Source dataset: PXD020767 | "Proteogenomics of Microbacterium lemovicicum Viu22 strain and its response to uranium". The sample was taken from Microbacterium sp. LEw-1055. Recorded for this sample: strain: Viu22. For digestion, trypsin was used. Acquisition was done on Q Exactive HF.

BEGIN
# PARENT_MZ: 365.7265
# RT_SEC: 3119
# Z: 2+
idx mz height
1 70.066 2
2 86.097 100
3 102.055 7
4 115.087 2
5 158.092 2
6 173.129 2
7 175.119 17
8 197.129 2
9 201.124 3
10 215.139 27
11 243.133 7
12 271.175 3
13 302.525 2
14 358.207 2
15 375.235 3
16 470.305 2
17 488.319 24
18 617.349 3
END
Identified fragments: 86.097: imm L/I | 197.129: b2-H2O | 215.139: b2 | 470.305: b5
Peptide: TLALANK
Chance of being right: 0.75
Alternative assignments: n/a